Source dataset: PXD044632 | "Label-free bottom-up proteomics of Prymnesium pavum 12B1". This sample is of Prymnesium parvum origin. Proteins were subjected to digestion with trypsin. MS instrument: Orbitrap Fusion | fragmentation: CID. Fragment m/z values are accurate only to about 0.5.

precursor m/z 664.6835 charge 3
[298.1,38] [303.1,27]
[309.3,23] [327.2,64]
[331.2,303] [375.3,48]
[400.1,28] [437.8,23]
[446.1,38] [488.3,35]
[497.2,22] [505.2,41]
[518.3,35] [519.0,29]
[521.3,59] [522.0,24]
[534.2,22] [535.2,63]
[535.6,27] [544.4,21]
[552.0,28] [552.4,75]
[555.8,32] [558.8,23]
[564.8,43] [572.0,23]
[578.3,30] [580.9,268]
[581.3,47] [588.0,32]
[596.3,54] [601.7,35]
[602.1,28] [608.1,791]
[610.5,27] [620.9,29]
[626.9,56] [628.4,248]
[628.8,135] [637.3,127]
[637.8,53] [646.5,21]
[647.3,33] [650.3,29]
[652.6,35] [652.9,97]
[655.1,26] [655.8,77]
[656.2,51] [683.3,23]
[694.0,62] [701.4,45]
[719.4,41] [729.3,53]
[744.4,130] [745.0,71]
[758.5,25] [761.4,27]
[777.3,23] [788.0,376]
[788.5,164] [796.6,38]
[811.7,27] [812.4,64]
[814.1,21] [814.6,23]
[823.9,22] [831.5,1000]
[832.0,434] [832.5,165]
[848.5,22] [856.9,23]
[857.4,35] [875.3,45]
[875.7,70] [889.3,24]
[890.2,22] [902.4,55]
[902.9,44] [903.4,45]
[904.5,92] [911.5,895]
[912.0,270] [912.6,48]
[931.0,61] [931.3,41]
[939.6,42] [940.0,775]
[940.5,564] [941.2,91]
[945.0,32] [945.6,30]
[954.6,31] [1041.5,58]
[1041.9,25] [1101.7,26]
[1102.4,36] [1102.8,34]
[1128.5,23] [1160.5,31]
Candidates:
1. LGC[Carbamidomethyl]SSTLLGPDKLDQFLK (0.99)
PTMs: carbamidomethylation on C3
Molecular formula: C88H146N22O28S
Calculated mass: 1991.0398 Da
Mass error: -5.6 ppm
Matched intensity: 50%
Backbone bonds with an ion: 8 of 17
Protein: EF-hand domain-containing protein 1 (AB1Y20_007669, A0AB34IVV9)
Protein positions: 259-276
Precursor neutral mass: 1991.029 Da
Residues the ladder does not order: T6-L7, G9-D11, K12-K18
Identified fragments:
580.9  y10^2+
637.3  y11^2+
744.4  y13^2+
788.0  y14^2+
831.5  y15^2+
911.5  y16^2+
608.1  y16^3+
940.0  y17^2+
331.2  b3
505.2  b5
719.4  b7
1101.7  b11
628.4  y11-H2O^2+